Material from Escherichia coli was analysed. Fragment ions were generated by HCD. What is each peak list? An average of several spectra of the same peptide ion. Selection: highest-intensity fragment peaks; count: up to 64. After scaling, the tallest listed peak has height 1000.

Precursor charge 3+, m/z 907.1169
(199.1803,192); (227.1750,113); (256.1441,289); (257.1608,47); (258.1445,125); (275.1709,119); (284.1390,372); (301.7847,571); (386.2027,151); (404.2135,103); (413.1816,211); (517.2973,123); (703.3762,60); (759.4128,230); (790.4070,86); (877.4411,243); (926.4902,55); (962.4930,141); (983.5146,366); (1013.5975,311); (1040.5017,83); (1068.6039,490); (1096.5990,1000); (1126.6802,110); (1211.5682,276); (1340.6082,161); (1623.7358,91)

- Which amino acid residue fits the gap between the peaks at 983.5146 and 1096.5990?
  A residue mass of 113.0841, that of leucine or isoleucine (L/I), matches the observed gap of 113.0844.

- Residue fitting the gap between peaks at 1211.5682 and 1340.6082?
  Gap 129.0400: glutamate (E), residue mass 129.0426.

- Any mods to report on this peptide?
  Negative.

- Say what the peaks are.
  y2 275.1709
y3 404.2135
y4 517.2973
y5 703.3762
y6 790.4070
y7 877.4411
y8 1040.5017
y10 1211.5682
y11 1340.6082
y13 1623.7358
b2 227.1750
b8 926.4902
b9 983.5146
b10 1096.5990
y2-H2O 257.1608
y2-NH3 258.1445
y3-H2O 386.2027
a2 199.1803
a10 1068.6039
int PW-CO 256.1441
int PW 284.1390
int PWE 413.1816

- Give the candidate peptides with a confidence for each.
  - ILELDRGEGIPWEGNYSSWLEQK (confidence 0.99)

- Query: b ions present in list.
  b2, b8, b9 and b10.